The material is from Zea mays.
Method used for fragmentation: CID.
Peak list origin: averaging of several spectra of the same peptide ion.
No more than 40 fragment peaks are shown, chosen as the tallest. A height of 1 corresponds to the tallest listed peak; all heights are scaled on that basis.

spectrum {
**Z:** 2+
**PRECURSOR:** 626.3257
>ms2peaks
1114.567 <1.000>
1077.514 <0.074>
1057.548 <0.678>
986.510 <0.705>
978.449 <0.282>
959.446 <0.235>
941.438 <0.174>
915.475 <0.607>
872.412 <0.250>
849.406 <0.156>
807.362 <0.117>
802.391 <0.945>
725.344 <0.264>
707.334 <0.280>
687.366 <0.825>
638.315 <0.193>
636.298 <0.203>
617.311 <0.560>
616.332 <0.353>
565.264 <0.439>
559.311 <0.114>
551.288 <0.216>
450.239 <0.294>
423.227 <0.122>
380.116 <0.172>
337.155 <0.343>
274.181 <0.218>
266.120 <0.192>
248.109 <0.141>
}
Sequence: HGAALDAGGVEVR
Confidence: firm, 99%
Bonds covered: 11 of 12 | From protein: Malate synthase, glyoxysomal (LIP, P49081) | Taxon: Zea mays
What each peak is:
248.109	b3-H2O
266.120	b3
274.181	y2
337.155	b4
450.239	b5
559.311	y5
565.264	b6
616.332	y6
617.311	prec-H2O++
636.298	b7
687.366	y7
802.391	y8
849.406	b10
915.475	y9
978.449	b11
986.510	y10
1057.548	y11
1077.514	b12
1114.567	y12